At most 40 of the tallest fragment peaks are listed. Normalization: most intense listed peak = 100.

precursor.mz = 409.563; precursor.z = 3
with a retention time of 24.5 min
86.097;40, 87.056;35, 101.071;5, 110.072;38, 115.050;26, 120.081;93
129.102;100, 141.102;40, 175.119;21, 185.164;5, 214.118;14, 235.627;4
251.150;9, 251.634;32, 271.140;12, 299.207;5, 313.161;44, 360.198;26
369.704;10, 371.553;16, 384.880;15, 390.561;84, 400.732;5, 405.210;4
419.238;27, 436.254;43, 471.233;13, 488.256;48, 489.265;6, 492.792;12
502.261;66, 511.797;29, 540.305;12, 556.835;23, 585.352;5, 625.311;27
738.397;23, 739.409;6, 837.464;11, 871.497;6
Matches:
  FK[GG]VLHQGQR [0.99]
Mods: a diglycine remnant of ubiquitin on K2; Molecular formula: C54H87N19O14; Monoisotopic mass: 1225.6680 Da; Matched intensity: 43%; Backbone bonds with an ion: 7 of 8; Protein: LON peptidase N-terminal domain and RING finger protein 3 (Lonrf3, Q9D4H7); Measured neutral mass: 1225.667 Da
Annotation: F immonium (120.081), y4 (488.256), y5 2+ (313.161), L/I immonium (86.097), H immonium (110.072), y7 2+ (419.238), y5 (625.311), y3 (360.198), y6 (738.397), y1 (175.119), y4-NH3 (471.233), y8 2+ (540.305), y7 (837.464), y6 2+ (369.704), internal LH (251.150), Q immonium (101.071)

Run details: Organism(s): Mus musculus. Sample conditions: material: macrophages; treatment: vehicle (PBS); extract: K-ε-GG ubiquitin remnant peptide enrichment. Digestion enzyme: trypsin. The instrument in this experiment was Q Exactive; ions were fragmented by HCD.